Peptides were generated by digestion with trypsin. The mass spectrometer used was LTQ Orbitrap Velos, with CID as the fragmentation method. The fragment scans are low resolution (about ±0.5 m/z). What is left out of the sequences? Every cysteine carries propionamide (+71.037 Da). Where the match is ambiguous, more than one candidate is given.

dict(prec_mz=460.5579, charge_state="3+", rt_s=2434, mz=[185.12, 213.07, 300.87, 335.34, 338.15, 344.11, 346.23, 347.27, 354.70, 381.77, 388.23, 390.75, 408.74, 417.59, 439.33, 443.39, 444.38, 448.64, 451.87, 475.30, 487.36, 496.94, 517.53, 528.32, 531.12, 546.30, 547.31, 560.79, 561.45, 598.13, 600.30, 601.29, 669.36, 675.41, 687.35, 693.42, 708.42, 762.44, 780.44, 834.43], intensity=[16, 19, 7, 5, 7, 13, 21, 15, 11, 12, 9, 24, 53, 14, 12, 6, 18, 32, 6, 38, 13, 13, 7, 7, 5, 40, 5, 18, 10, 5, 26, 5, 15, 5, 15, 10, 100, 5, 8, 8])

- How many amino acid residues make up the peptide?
  Its length is 13 residues.

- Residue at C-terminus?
  K (lysine).

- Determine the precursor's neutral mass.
  1378.652 Da, found by subtracting 1.00728 from the m/z and multiplying the difference by 3.

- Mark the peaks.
  y4+ at 388.23; y5+ at 475.30; y6+ at 546.30; y7+ at 693.42; y8+ at 780.44; y8++ at 390.75; b4+ at 487.36; b5+ at 600.30; b5++ at 300.87; b6+ at 687.35; b6++ at 344.11; b7+ at 834.43; b7++ at 417.59; b9++ at 496.94; y6-H2O+ at 528.32; y7-H2O+ at 675.41; y7-H2O++ at 338.15; y8-H2O+ at 762.44; y8-H2O++ at 381.77; b6-H2O+ at 669.36; b6-H2O++ at 335.34; b7-H2O++ at 408.74; b8-H2O++ at 444.38; y6+ isotope at 547.31; b5+ isotope at 601.29

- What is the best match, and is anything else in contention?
    HDSFISFASSPGK (prob. 99%)

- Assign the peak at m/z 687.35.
  Peak at m/z 687.35, assigned b6+: the first 6 residues (HDSFIS), charge 1+.

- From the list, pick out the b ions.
  b4, b5, b6, b7 and b9.

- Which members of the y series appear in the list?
  y4, y5, y6, y7 and y8.

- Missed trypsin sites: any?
  Missed cleavages: none.